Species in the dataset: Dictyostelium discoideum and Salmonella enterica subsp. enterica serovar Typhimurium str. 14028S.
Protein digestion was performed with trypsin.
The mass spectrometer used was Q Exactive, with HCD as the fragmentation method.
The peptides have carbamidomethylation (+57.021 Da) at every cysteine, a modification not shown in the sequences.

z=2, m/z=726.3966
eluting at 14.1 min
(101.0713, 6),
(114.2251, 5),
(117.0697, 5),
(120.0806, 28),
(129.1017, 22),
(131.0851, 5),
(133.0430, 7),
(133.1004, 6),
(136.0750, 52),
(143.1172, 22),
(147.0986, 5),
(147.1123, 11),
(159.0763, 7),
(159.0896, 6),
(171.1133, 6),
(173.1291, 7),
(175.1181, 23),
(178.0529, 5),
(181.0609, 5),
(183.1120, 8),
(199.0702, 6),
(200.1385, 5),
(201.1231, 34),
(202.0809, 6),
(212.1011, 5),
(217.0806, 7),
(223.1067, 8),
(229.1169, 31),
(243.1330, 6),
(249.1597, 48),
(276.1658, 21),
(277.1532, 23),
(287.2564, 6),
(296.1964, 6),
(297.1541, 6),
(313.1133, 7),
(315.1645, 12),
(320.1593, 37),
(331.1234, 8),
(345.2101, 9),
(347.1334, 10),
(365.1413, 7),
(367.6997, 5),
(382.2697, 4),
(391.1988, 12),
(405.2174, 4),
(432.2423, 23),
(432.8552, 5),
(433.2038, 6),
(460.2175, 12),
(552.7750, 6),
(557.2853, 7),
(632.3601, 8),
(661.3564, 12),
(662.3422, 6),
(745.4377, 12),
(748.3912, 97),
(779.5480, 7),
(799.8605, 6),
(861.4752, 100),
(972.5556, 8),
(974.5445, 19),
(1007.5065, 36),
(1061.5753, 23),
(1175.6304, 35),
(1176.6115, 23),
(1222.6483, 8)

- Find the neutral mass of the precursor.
  The m/z less the proton mass (1.00728), all multiplied by 2, is 1450.779 Da.

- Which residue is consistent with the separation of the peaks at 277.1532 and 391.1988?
  The residue matching the gap of 114.0456 is asparagine (N), residue mass 114.0429.

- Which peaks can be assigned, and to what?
  175.1181	y1 +R
661.3564	y6
748.3912	y7 +S
861.4752	y8 +L
1175.6304	y11 +NSL
277.1532	b2 +IY
391.1988	b3 +N
460.2175	b4-H2O
249.1597	a2
159.0763	int SA
173.1291	int SL-CO
183.1120	int SL-H2O
201.1231	int SL
202.0809	int NS
297.1541	int NSL-H2O
315.1645	int NSL
347.1334	int YNS-H2O
365.1413	int YNS
101.0713	immonium Q
136.0750	immonium Y

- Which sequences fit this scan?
  IYNSLLSSSAQLR [very strong]

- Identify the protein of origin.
  EGF-like domain-containing protein (DDB_G0278531, Q54XX7, Dictyostelium discoideum), residues 295 to 307.

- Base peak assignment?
  The annotation at m/z 861.4752 is y8, which stands for the last 8 residues (LSSSAQLR), charge 1+.

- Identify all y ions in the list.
  y1, y6, y7, y8 and y11.